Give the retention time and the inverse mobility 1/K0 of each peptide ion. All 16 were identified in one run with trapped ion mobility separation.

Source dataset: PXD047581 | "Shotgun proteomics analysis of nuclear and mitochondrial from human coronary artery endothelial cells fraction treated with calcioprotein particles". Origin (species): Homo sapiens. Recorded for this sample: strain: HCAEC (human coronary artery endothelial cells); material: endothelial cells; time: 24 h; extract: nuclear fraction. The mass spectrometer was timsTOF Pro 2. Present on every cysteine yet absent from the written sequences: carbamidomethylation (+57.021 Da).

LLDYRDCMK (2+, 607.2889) RT 16.8 min; 1/K0 = 0.931
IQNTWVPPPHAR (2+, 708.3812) RT 26.6 min; 1/K0 = 0.974
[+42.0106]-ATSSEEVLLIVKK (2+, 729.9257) RT 36.5 min; 1/K0 = 1.042
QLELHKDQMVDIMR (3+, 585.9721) RT 24.4 min; 1/K0 = 0.842
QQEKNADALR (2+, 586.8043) RT 13.4 min; 1/K0 = 0.905
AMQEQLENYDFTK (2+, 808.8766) RT 26.7 min; 1/K0 = 1.035
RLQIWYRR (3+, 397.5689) RT 13.6 min; 1/K0 = 0.722
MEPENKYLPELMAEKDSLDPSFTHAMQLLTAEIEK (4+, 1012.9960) RT 51.3 min; 1/K0 = 1.085
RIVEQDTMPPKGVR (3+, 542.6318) RT 11.3 min; 1/K0 = 0.848
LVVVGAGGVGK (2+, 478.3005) RT 18.4 min; 1/K0 = 0.825
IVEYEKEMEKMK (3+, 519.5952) RT 15.4 min; 1/K0 = 0.802
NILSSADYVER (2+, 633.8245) RT 24.5 min; 1/K0 = 0.921
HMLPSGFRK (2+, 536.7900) RT 9.8 min; 1/K0 = 0.875
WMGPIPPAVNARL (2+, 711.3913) RT 41.9 min; 1/K0 = 0.985
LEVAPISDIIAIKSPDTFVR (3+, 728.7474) RT 47.5 min; 1/K0 = 0.965
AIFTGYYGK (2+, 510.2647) RT 22.2 min; 1/K0 = 0.847